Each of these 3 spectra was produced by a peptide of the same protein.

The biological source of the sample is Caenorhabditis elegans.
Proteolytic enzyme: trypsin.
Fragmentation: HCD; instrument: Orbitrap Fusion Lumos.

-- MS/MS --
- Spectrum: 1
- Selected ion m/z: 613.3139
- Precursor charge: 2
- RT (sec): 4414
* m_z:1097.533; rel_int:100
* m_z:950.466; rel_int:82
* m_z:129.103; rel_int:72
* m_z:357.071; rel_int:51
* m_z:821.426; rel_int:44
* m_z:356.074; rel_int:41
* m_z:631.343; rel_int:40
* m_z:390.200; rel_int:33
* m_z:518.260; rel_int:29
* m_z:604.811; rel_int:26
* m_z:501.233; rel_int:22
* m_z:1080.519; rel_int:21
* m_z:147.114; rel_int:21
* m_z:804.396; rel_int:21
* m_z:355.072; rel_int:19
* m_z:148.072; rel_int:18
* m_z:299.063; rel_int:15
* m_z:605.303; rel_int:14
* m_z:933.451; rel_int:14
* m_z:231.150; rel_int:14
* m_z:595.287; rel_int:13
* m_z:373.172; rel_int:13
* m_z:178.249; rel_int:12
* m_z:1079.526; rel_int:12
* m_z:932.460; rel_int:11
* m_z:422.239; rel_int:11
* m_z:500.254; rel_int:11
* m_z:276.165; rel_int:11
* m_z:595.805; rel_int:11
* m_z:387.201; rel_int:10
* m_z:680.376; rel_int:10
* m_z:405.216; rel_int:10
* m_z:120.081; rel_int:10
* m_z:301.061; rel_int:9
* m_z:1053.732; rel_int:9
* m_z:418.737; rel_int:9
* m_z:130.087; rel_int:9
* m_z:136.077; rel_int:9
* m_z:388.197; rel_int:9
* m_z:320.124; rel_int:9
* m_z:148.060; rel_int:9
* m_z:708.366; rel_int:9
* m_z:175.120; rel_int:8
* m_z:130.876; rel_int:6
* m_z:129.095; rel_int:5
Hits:
#1 KFEW[+3.9949]LQNEK (confidence 90%)
Peaks accounted for: y1 at 147.114, y3 at 390.200, y4 at 518.260, y5 at 631.343, y6 at 821.426, y8 at 1097.533, b3 at 405.216, b4 at 595.287, b8 at 1079.526, y1-H2O at 129.103, y1-NH3 at 130.087, y3-NH3 at 373.172, y4-H2O at 500.254, y4-NH3 at 501.233, y6-NH3 at 804.396, b3-H2O at 387.201, b7-H2O at 932.460, b7-NH3 at 933.451, precursor-NH3^2+ at 604.811, int EW[+3.9949] at 320.124, immonium F at 120.081

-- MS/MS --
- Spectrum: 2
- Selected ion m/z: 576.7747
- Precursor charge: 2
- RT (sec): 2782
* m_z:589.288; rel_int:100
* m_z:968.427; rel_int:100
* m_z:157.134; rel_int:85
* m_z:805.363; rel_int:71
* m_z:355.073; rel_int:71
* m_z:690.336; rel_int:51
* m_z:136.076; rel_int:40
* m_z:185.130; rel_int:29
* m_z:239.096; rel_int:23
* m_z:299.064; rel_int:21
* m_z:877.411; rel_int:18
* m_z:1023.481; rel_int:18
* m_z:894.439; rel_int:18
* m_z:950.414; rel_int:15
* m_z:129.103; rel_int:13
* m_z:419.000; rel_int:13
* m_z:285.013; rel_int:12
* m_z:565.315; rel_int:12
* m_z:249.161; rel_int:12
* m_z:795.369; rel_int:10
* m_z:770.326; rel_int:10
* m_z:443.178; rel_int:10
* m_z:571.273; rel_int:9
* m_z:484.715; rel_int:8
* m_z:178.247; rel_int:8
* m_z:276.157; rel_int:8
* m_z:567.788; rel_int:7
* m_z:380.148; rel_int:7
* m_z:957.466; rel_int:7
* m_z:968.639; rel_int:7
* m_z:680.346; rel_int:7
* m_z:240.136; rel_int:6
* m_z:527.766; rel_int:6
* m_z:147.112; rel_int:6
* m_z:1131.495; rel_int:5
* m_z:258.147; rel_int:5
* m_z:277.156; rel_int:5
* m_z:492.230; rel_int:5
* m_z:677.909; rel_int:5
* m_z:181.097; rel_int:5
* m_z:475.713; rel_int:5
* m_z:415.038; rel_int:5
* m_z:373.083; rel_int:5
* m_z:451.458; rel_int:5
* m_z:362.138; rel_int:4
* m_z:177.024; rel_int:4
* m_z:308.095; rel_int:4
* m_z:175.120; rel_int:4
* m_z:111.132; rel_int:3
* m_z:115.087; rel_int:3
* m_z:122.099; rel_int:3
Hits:
#1 AIYN[+0.9840]TPSEEK (confidence 99%)
Peaks accounted for: y1 at 147.112, y2 at 276.157, y4 at 492.230, y5 at 589.288, y6 at 690.336, y7 at 805.363, y8 at 968.427, y8^2+ at 484.715, b2 at 185.130, y1-H2O at 129.103, y2-H2O at 258.147, y5-H2O at 571.273, y8-H2O at 950.414, y8-H2O^2+ at 475.713, a2 at 157.134, int IY-CO at 249.161, int IY at 277.156, int YN[+0.9840]T-H2O at 362.138, int YN[+0.9840]T at 380.148, int PSEE at 443.178, immonium Y at 136.076

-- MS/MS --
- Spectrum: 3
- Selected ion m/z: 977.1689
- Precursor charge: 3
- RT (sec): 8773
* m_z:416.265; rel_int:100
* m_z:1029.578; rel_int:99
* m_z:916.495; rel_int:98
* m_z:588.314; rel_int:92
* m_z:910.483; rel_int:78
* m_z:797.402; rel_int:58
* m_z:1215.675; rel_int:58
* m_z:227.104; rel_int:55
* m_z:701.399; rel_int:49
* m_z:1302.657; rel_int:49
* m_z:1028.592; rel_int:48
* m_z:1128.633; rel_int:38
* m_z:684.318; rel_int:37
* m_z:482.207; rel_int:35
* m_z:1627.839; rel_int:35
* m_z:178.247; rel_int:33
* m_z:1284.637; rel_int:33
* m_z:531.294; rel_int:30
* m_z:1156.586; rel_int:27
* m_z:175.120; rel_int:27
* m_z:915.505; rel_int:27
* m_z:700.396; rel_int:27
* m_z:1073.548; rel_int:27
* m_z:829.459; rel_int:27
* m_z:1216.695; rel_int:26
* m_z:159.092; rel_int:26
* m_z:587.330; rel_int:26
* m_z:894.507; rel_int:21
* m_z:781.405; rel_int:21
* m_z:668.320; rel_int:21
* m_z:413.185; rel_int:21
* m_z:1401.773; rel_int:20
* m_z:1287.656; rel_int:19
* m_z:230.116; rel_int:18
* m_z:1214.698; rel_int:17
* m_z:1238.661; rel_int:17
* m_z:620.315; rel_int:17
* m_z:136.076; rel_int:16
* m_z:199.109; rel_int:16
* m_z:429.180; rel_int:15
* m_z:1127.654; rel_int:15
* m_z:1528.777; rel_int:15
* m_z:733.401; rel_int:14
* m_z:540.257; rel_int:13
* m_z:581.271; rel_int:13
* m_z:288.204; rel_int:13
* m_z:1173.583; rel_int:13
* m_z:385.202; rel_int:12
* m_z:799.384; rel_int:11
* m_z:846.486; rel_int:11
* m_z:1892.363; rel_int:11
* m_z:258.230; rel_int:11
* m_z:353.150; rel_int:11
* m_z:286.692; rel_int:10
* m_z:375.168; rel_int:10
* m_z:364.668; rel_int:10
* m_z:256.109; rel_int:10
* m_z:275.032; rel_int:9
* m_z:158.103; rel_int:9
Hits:
#1 M[+15.9949]SALHQIIYTQPEWSVLSQIGN[+0.9840]QLR (confidence 98%)
Peaks accounted for: y1 at 175.120, y2 at 288.204, y3 at 416.265, y4 at 531.294, y5 at 588.314, y6 at 701.399, y7 at 829.459, y8 at 916.495, y9 at 1029.578, y10 at 1128.633, y11 at 1215.675, y12 at 1401.773, y14 at 1627.839, b6 at 684.318, b7 at 797.402, b8 at 910.483, b9 at 1073.548, b11 at 1302.657, b13 at 1528.777, b6-CH4SO at 620.315, b7-CH4SO at 733.401, b8-CH4SO at 846.486, b10-H2O at 1156.586, b11-CH4SO at 1238.661, b11-H2O at 1284.637, int PE-CO at 199.109, int PE at 227.104, int TQ at 230.116, int PEW at 413.185, immonium Y at 136.076, immonium W at 159.092

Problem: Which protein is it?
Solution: Vitellogenin-6 (vit-6, P18948).